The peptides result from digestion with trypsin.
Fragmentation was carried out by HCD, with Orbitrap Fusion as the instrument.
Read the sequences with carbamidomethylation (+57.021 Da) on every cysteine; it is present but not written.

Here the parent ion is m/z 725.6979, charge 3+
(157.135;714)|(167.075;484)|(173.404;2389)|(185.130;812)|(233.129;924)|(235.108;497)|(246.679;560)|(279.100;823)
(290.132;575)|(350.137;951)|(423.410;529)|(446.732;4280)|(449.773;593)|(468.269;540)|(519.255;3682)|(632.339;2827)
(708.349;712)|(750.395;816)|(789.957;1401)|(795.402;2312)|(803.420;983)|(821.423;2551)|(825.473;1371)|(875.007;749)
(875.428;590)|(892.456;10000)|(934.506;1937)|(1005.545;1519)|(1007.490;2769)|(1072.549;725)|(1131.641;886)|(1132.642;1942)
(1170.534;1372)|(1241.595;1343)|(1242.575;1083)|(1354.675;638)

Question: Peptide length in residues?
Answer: A total of 19 residues.

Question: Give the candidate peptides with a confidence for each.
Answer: ALAFGM[+15.9949]TLIAYDPYISQER
Conf.: confident
Other candidates: none found

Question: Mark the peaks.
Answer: 519.255 is y4; 632.339 is y5 +I; 795.402 is y6 +Y; 892.456 is y7 +P; 446.732 is y7++; 1007.490 is y8 +D; 1170.534 is y9 +Y; 1241.595 is y10 +A; 1354.675 is y11 +I; 185.130 is b2 +AL; 708.349 is b7; 821.423 is b8 +L; 934.506 is b9 +I; 1005.545 is b10 +A; 875.428 is y7-NH3; 803.420 is b8-H2O; 157.135 is a2; 235.108 is internal-AY; 279.100 is internal-YD; 350.137 is internal-AYD